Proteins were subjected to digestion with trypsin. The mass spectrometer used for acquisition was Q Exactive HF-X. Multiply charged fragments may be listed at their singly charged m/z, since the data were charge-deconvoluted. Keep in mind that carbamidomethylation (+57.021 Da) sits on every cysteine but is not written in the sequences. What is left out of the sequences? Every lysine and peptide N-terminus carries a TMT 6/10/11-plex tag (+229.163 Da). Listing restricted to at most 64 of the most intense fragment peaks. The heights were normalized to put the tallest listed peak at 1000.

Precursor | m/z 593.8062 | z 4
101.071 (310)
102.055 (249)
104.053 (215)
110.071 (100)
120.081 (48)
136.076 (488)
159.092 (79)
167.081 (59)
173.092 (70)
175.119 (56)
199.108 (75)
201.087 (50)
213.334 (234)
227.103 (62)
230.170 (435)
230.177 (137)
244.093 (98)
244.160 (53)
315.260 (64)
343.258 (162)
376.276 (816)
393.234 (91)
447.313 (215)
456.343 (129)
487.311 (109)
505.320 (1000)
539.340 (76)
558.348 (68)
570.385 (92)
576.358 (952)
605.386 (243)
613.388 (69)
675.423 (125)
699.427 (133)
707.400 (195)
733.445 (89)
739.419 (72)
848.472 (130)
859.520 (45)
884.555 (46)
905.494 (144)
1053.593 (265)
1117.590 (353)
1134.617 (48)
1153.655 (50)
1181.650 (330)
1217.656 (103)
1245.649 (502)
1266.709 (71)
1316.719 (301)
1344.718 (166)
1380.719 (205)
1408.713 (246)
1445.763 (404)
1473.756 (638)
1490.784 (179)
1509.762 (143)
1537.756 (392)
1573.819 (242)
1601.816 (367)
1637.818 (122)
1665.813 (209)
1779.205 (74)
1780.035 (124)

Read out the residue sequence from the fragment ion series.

The precursor sits at m/z 593.8062 with charge 4+, so the neutral mass is 2371.196 Da.

Stepping through the y ions from the C-terminus, beginning from water plus a proton (19.018):
y1 376.276: +357.258 = K(+229.16)
y2 505.320: +129.044 = E
y3 576.358: +71.038 = A
y4 707.400: +131.042 = M
Subtracting the last y ion from MH+: 1664.80 = a gap that this step does not resolve

b ladder from the N-terminus, baseline proton = 1.007:
b1 343.258: +342.251 = L/I with the terminal +229.16
b2 456.343: +113.085 = L/I
b3 570.385: +114.042 = N
b4 699.427: +129.042 = E
b 1117.590: +418.163 = a gap that this step does not resolve
b 1245.649: +128.059 = Q
b 1408.713: +163.064 = Y
b 1537.756: +129.043 = E
b 1665.813: +128.057 = Q

Result: LLNE[418.163 Da]QYEQMAEK, incomplete where a mass is shown. Any L could be I.

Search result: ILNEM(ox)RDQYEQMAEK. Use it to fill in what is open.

Gap 418.163 -> M(ox)RD (418.163)
Peptide mass: 2371.192 Da (calculated).

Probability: 0.99
Assigned peaks: y_1 376.276, y_2 505.320, y_3 576.358, y_4 707.400, b_1 343.258, b_2 456.343, b_3 570.385, b_4 699.427, b_7 1117.590, b_8 1245.649, b_9 1408.713, b_10 1537.756, b_11 1665.813, y_2-H2O 487.311, y_2-H2O++ 244.160, y_3-H2O 558.348, b_7-CH4SO 1053.593, b_8-CH4SO 1181.650, b_9-CH4SO 1344.718, b_10-CH4SO 1473.756, b_11-CH4SO 1601.816, a_1 315.260, a_8 1217.656, a_9 1380.719, a_10 1509.762, a_11 1637.818, internal-AE-CO 173.092, internal-AE 201.087, internal-NE 244.093, imm(Q) 101.071, imm(E) 102.055, imm(M) 104.053, imm(Y) 136.076, tag ion 230.170